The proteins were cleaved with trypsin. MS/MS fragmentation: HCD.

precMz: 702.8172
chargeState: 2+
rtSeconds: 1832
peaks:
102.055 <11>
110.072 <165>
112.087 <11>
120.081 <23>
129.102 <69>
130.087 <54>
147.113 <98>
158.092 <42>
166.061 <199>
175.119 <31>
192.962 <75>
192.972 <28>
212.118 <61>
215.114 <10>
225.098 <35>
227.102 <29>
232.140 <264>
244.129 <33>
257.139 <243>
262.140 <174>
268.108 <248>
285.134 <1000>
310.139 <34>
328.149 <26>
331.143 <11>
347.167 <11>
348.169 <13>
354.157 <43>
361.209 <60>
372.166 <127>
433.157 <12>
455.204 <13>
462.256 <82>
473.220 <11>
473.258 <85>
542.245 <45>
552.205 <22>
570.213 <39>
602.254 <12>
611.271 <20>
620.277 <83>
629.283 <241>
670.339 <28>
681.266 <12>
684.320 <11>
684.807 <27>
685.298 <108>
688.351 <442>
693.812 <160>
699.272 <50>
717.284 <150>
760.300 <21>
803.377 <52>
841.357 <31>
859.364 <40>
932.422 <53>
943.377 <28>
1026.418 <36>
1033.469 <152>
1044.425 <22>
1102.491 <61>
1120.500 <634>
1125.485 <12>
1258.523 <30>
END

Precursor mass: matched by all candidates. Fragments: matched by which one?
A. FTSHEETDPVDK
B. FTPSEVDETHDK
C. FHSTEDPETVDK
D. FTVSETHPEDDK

Answer: C, FHSTEDPETVDK.

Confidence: high
Annotation:
m/z 147.11: y1 +K
m/z 262.14: y2 +D
m/z 361.21: y3 +V
m/z 462.26: y4 +T
m/z 688.35: y6 +PE
m/z 803.38: y7 +D
m/z 932.42: y8 +E
m/z 1033.47: y9 +T
m/z 1120.50: y10 +S
m/z 629.28: y11 2+ +H
m/z 285.13: b2 +FH
m/z 372.17: b3 +S
m/z 602.25: b5 +TE
m/z 717.28: b6 +D
m/z 943.38: b8 +PE
m/z 1044.43: b9 +T
m/z 1258.52: b11 +VD
m/z 129.10: y1-H2O
m/z 130.09: y1-NH3
m/z 244.13: y2-H2O
m/z 670.34: y6-H2O
m/z 1102.49: y10-H2O
m/z 620.28: y11-H2O 2+
m/z 354.16: b3-H2O
m/z 455.20: b4-H2O
m/z 699.27: b6-H2O
m/z 1026.42: b9-H2O
m/z 1125.49: b10-H2O
m/z 257.14: a2
m/z 693.81: parent-H2O 2+
m/z 225.10: int. HS
m/z 227.10: int. PE
m/z 310.14: int. PET-H2O
m/z 328.15: int. PET
m/z 433.16: int. STED
m/z 542.25: int. PETVD
m/z 102.06: imm(E)
m/z 110.07: imm(H)
m/z 120.08: imm(F)